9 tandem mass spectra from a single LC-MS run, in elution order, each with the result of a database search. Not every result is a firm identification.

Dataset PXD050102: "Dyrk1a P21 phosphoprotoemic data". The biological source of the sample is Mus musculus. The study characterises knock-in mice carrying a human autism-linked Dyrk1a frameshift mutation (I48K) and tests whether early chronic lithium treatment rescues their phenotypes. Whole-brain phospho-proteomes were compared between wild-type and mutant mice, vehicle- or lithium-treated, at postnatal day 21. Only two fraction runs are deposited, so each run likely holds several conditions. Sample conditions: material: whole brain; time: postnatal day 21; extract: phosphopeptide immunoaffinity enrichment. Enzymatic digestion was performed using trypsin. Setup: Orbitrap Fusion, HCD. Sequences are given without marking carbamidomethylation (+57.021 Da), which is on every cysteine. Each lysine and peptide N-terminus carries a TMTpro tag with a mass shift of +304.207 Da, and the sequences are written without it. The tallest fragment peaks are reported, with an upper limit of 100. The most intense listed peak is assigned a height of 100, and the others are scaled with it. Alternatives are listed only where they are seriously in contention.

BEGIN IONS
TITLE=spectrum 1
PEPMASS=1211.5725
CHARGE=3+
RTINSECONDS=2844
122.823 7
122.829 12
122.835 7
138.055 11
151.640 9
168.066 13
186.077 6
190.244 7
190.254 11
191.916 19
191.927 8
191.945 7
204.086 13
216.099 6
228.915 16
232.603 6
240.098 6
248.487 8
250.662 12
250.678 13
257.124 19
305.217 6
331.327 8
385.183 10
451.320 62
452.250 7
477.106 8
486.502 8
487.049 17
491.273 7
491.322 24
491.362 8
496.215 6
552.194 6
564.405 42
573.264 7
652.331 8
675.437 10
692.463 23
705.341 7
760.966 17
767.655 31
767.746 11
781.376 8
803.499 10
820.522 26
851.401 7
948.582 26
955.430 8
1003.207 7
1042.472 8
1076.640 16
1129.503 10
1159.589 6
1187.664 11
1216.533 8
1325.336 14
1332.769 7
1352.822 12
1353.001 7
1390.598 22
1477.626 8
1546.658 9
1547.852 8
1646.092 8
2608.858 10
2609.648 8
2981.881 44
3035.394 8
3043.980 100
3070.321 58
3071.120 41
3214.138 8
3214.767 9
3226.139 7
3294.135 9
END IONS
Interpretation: M[Oxidation]AEESSSSSSSSS[Phospho]PTAATSQQQQQQQLK
Chance of being right: 0.80
Close rivals: M[Oxidation]AEESSSSSSSSSPT[Phospho]AATSQQQQQQQLK, 0.10; M[Oxidation]AEESSSSSSSSSPTAAT[Phospho]SQQQQQQQLK, 0.05
Too few site-determining ions to place the modification firmly.
Organism: Mus musculus; Precursor neutral mass: 3631.696 Da
Annotated peaks for the leading candidate: 451.32 [y1]; 564.41 [y2]; 692.46 [y3]; 820.52 [y4]; 948.58 [y5]; 1076.64 [y6]; 1332.77 [y8]; 1547.85 [y10]; 452.25 [b1]; 652.33 [b3]; 781.38 [b4]; 955.43 [b6]; 1042.47 [b7]; 1129.50 [b8]; 1216.53 [b9]; 1390.60 [b11]; 1477.63 [b12]; 675.44 [y3-NH3]; 803.50 [y4-NH3]; 1187.66 [y7-NH3]; 1546.66 [b13-H3PO4]; 385.18 [internal QQQ]; 305.22 [tag ion]

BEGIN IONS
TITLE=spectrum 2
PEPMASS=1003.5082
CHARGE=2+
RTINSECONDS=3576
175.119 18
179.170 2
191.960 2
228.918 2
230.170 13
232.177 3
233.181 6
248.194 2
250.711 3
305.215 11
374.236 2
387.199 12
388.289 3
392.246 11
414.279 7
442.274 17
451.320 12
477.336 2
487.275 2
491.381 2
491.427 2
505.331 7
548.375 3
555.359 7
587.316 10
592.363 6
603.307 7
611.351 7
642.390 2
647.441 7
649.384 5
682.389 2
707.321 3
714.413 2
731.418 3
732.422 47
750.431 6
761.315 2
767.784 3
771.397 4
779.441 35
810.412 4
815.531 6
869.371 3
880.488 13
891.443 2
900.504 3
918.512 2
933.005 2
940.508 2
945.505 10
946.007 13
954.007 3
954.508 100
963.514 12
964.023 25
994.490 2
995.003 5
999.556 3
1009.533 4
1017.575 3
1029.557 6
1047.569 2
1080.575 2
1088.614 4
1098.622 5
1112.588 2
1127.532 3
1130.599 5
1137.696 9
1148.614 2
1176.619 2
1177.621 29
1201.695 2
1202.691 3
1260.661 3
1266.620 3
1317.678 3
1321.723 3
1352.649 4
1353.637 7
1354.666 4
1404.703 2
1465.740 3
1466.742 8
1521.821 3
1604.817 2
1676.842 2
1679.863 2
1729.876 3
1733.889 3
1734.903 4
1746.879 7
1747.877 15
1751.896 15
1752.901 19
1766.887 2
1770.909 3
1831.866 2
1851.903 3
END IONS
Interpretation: HLGGSGSVVPGS[Phospho]PSLDR
Chance of being right: 0.90
Close rivals: none close
Monoisotopic mass: 2004.9955 Da; Organism: Mus musculus; Precursor neutral mass: 2005.002 Da; Stretches of unproven order: G3-V8, P10-S12, P13-D16
Annotated peaks: 175.12 [y1]; 587.32 [y5]; 442.27 [b1]; 555.36 [b2]; 999.56 [b8]; 1098.62 [b9]; 810.41 [y8-H3PO4]; 1321.72 [b12-H3PO4]; 414.28 [a1]; 995.00 [p-NH3^2]; 305.22 [tag ion]

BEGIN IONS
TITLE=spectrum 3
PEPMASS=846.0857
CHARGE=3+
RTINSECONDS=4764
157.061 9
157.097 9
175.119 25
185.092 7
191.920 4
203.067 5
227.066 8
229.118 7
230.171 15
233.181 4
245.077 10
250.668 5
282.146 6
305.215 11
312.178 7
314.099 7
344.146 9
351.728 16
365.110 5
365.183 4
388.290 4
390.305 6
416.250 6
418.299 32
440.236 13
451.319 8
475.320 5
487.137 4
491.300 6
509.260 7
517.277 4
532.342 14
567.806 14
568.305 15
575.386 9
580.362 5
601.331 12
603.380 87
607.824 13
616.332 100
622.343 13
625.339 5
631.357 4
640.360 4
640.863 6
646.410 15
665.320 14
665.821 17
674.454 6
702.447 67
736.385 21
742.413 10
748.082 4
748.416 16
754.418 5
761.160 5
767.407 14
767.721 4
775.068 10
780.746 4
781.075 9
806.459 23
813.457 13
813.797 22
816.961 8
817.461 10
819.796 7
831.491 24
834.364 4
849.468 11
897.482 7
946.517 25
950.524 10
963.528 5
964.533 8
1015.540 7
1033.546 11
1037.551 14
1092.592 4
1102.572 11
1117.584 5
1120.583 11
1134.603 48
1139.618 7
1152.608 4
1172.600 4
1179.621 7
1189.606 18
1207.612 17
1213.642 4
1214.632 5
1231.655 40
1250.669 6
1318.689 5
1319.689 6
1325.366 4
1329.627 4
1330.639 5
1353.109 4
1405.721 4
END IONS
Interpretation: LGGAVEDSSSPPSTLNLS[Phospho]GAHR
Chance of being right: 0.99
Close rivals: none close
Monoisotopic mass: 2535.2291 Da; Organism: Mus musculus; Precursor neutral mass: 2535.235 Da; Stretches of unproven order: P11-L15, N16-S18, G19-A20
Annotated peaks: 175.12 [y1]; 312.18 [y2]; 440.24 [y4]; 834.36 [y7]; 1329.63 [y12]; 665.32 [y12^2]; 418.30 [b1]; 475.32 [b2]; 532.34 [b3]; 603.38 [b4]; 702.45 [b5]; 831.49 [b6]; 946.52 [b7]; 1033.55 [b8]; 1120.58 [b9]; 1207.61 [b10]; 509.26 [y5-H3PO4]; 622.34 [y6-H3PO4]; 736.39 [y7-H3PO4]; 849.47 [y8-H3PO4]; 950.52 [y9-H3PO4]; 1037.55 [y10-H3PO4]; 1134.60 [y11-H3PO4]; 567.81 [y11-H3PO4^2]; 1231.66 [y12-H3PO4]; 616.33 [y12-H3PO4^2]; 1318.69 [y13-H3PO4]; 1405.72 [y14-H3PO4]; 1015.54 [b8-H2O]; 1102.57 [b9-H2O]; 1189.61 [b10-H2O]; 390.31 [a1]; 575.39 [a4]; 674.45 [a5]; 1092.59 [a9]; 1179.62 [a10]; 157.10 [internal SP-CO]; 185.09 [internal SP]; 203.07 [internal DS]; 227.07 [internal ED-H2O]; 229.12 [internal VE]; 245.08 [internal ED]; 282.15 [internal SPP]; 344.15 [internal VED]; 305.22 [tag ion]; 568.31 [y11-H3PO4^2 M+1]; 665.82 [y12^2 M+1]; 1319.69 [y13-H3PO4 M+1]; 1330.64 [y12 M+1]

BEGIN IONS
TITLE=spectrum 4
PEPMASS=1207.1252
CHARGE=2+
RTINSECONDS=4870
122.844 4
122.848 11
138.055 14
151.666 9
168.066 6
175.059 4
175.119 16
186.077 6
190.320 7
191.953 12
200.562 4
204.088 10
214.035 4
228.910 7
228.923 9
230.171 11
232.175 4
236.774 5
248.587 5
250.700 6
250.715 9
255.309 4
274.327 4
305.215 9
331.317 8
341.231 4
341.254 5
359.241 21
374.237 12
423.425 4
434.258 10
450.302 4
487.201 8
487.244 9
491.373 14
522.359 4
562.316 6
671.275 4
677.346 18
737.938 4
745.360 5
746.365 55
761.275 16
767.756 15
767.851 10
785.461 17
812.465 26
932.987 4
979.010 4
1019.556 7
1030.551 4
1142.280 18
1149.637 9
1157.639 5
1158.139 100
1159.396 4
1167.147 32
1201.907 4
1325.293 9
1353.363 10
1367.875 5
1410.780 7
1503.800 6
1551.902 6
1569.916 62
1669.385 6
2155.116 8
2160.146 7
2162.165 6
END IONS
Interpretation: EQDS[Phospho]PPMKPGALDAIR
Chance of being right: 0.90
Close rivals: none close
Monoisotopic mass: 2412.2369 Da; Organism: Mus musculus; Precursor neutral mass: 2412.236 Da; Stretches of unproven order: P5-K8, P9-D13, A14-I15
Annotated peaks: 175.12 [y1]; 359.24 [y3]; 812.47 [y8]; 1569.92 [y12]; 785.46 [y12^2]; 434.26 [b1]; 562.32 [b2]; 677.35 [b3]; 341.23 [y3-H2O]; 1551.90 [y12-H2O]; 746.37 [b4-H3PO4]; 1158.14 [p-H3PO4^2]; 305.22 [tag ion]

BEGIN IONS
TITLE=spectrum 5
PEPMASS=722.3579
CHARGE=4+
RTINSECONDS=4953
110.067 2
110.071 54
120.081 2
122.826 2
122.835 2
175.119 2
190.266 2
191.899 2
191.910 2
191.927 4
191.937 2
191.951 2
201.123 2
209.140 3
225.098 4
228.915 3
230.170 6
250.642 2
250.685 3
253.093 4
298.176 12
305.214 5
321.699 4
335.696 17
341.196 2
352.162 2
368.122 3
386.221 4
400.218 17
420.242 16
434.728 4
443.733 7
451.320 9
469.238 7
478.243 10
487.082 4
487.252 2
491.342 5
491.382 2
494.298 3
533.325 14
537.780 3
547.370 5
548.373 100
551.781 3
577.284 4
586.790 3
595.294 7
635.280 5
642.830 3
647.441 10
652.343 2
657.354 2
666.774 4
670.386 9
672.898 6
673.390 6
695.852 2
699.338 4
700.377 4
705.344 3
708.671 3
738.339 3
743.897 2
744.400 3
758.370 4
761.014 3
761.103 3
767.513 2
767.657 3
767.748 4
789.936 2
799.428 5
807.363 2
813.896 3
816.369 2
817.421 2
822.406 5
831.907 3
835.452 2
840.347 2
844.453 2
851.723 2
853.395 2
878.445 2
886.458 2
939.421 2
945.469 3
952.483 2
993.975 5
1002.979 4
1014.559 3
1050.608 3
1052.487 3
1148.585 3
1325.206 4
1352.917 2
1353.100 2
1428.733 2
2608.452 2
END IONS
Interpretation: DLHESS[Phospho]FSLSGSQIDDHVPK
Chance of being right: 0.90
Close rivals: none close
Monoisotopic mass: 2885.4094 Da; Organism: Mus musculus; Precursor neutral mass: 2885.402 Da; Stretches of unproven order: S6-L9, G11-S12, Q13-I14, D15-H17
Annotated peaks: 451.32 [y1]; 548.37 [y2]; 647.44 [y3]; 1014.56 [y6]; 700.38 [y10^2]; 743.90 [y11^2]; 420.24 [b1]; 533.33 [b2]; 670.39 [b3]; 335.70 [b3^2]; 799.43 [b4]; 400.22 [b4^2]; 886.46 [b5]; 443.73 [b5^2]; 816.37 [b12^2]; 434.73 [b5-H2O^2]; 478.24 [b6-H3PO4^2]; 551.78 [b7-H3PO4^2]; 595.29 [b8-H3PO4^2]; 635.28 [b8-H2O^2]; 807.36 [b12-H2O^2]; 945.47 [b15-H3PO4^2]; 1002.98 [b16-H3PO4^2]; 201.12 [internal SL]; 225.10 [internal DH-CO]; 253.09 [internal DH]; 352.16 [internal DHV]; 368.12 [internal DDH]; 110.07 [H immonium]; 120.08 [F immonium]; 305.21 [tag ion]; 744.40 [y11^2 M+1]

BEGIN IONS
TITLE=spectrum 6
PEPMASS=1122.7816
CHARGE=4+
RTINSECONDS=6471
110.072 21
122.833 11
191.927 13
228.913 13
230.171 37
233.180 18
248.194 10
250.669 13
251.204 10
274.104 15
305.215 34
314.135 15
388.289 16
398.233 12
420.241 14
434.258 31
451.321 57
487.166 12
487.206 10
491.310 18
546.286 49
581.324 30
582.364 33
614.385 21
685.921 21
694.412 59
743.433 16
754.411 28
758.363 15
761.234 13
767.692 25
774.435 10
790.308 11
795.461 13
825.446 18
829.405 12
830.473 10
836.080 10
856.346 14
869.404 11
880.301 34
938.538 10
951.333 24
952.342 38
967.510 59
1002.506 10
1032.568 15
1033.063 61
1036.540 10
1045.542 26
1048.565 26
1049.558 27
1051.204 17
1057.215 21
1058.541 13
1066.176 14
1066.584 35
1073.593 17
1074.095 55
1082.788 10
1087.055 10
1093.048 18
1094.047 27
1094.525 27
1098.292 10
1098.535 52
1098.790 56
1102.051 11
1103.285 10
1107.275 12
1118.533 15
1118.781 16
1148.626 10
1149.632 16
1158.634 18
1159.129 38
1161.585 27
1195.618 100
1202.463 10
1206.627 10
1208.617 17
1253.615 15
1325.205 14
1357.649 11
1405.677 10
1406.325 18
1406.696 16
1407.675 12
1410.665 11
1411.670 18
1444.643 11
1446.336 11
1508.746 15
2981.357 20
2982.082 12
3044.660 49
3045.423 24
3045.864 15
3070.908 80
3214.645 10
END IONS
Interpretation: EFITGDVEPTDAESAW[Oxidation]HS[Phospho]ENEEEDKLAGDMK
Chance of being right: 0.95
Close rivals: none close
Monoisotopic mass: 4487.0821 Da; Organism: Mus musculus; Precursor neutral mass: 4487.097 Da; Stretches of unproven order: G5-D6, P9-D11, A12-S18, E19-E23, G28-D29
Annotated peaks: 451.32 [y1]; 582.36 [y2]; 754.41 [y4]; 825.45 [y5]; 938.54 [y6]; 685.92 [y7^2]; 743.43 [y8^2]; 1058.54 [y13^2]; 434.26 [b1]; 581.32 [b2]; 694.41 [b3]; 795.46 [b4]; 967.51 [b6]; 1066.58 [b7]; 1195.62 [b8]; 1508.75 [b11]; 1093.05 [y14-H3PO4^2]; 1161.59 [y15-H3PO4^2]; 1048.57 [b7-H2O]; 1094.53 [b17-H2O^2]; 1098.29 [p-H3PO4^4]; 1118.53 [p-NH3^4]; 274.10 [internal TGD]; 314.14 [internal PTD]; 110.07 [H immonium]; 305.22 [tag ion]; 1118.78 [p-NH3^4 M+1]

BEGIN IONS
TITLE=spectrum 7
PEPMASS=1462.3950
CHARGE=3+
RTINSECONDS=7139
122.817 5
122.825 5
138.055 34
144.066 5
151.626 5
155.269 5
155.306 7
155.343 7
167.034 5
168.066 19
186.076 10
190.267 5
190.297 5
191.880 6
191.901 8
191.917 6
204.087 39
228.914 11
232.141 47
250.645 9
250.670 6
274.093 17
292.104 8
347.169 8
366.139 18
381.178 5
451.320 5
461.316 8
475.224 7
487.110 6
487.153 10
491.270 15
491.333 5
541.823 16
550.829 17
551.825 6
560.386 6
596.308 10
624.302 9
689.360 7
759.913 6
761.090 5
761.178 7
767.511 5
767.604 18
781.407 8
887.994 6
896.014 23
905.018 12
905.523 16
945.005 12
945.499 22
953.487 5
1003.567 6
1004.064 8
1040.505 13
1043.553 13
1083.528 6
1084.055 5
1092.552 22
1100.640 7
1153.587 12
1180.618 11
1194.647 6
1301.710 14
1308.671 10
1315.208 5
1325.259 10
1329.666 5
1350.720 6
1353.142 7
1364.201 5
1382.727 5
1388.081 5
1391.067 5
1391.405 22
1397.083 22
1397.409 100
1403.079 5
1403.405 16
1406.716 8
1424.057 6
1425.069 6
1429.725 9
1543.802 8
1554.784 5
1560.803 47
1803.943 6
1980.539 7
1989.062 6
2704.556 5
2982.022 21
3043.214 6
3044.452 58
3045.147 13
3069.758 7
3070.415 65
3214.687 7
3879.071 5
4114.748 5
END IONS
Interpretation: RVSRS[Phospho]LDGAPIGVVDQS[Phospho]PPGEGSVPGPGVISYTTIQDGR
Chance of being right: 0.40
Close rivals: RVS[Phospho]RSLDGAPIGVVDQS[Phospho]PPGEGSVPGPGVISYTTIQDGR, 0.35; RVS[Phospho]RS[Phospho]LDGAPIGVVDQSPPGEGSVPGPGVISYTTIQDGR, 0.10
Too few site-determining ions to place the modification firmly.
Organism: Mus musculus; Precursor neutral mass: 4384.163 Da
Annotated peaks for the leading candidate: 232.14 [y2]; 347.17 [y3]; 475.22 [y4]; 689.36 [y6]; 1040.51 [y9]; 1153.59 [y10]; 1560.80 [y15]; 1803.94 [y18]; 1092.55 [y22^2]; 461.32 [b1]; 560.39 [b2]; 1180.62 [b7-H2O]; 550.83 [b7-H3PO4^2]; 1308.67 [b9-H2O]; 759.91 [b11-H2O^2]; 905.02 [b15-H3PO4^2]; 945.01 [b15-H2O^2]; 945.50 [b15-NH3^2]; 1364.20 [b24-H3PO4^2]; 1429.73 [p-H3PO4^3]; 381.18 [internal PPGE]; 905.52 [b15-H3PO4^2 M+1]

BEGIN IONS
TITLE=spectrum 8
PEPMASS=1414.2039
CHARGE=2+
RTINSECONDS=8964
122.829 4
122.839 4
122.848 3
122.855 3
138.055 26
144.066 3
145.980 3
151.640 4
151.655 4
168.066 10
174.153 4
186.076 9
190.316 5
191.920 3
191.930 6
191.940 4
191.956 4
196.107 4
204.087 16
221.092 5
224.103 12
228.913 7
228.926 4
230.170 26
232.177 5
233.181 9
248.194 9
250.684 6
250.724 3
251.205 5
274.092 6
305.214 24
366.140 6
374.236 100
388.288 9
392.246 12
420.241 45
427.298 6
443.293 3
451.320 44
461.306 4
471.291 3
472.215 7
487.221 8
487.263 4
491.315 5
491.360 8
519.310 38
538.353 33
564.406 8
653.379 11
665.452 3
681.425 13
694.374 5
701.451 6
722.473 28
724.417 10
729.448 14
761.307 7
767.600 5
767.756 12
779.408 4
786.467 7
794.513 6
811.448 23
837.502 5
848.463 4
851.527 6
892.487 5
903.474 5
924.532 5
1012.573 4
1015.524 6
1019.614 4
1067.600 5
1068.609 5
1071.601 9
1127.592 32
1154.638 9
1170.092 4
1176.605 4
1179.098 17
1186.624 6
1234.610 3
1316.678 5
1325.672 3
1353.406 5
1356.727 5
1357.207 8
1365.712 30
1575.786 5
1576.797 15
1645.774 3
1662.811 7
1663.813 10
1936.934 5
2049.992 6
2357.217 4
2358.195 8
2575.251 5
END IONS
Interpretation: S[Phospho]PPLLGSESPYEDFLSADSK
Chance of being right: 0.99
Close rivals: none close
Monoisotopic mass: 2826.3862 Da; Organism: Mus musculus; Precursor neutral mass: 2826.393 Da; Stretches of unproven order: P2-L4, G6-E8, P10-E12
Annotated peaks: 451.32 [y1]; 538.35 [y2]; 653.38 [y3]; 724.42 [y4]; 811.45 [y5]; 924.53 [y6]; 1071.60 [y7]; 1186.62 [y8]; 1575.79 [y11]; 1662.81 [y12]; 472.22 [b1]; 779.41 [b4]; 892.49 [b5]; 1170.09 [y19-NH3^2]; 471.29 [b2-H3PO4]; 681.43 [b4-H3PO4]; 794.51 [b5-H3PO4]; 851.53 [b6-H3PO4]; 1067.60 [b8-H3PO4]; 1154.64 [b9-H3PO4]; 1234.61 [b9-H2O]; 305.21 [tag ion]; 1068.61 [b8-H3PO4 M+1]; 1663.81 [y12 M+1]

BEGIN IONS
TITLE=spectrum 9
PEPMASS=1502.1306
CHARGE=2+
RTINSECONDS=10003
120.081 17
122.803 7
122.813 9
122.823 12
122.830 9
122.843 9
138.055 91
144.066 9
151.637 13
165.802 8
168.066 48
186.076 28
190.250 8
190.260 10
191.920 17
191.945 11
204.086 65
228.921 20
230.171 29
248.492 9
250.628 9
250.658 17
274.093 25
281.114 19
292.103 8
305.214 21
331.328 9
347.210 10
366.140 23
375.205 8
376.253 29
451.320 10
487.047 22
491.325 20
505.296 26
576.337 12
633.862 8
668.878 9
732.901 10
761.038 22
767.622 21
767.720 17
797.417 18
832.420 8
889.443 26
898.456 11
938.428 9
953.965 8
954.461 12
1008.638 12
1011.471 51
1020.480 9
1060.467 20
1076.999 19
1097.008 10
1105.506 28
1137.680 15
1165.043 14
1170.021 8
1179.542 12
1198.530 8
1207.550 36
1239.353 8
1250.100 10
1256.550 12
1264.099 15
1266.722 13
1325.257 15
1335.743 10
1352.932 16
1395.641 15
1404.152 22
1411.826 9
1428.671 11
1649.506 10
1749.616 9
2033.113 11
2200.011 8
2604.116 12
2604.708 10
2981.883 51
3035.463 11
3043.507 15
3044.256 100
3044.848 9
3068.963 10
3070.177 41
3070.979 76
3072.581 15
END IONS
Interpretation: AEAKEES[Phospho]EES[Phospho]DEDMGFGLFD
Chance of being right: 0.90
Close rivals: none close
Monoisotopic mass: 3002.2315 Da; Organism: Mus musculus; Precursor neutral mass: 3002.247 Da; Stretches of unproven order: S7-L18, F19-D20
Annotated peaks: 281.11 [y2]; 376.25 [b1]; 505.30 [b2]; 576.34 [b3]; 1008.64 [b4]; 1137.68 [b5]; 1266.72 [b6]; 1335.74 [b7-H3PO4]; 938.43 [b11-H3PO4^2]; 1060.47 [b13-H3PO4^2]; 1256.55 [b17-H3PO4^2]; 120.08 [F immonium]; 305.21 [tag ion]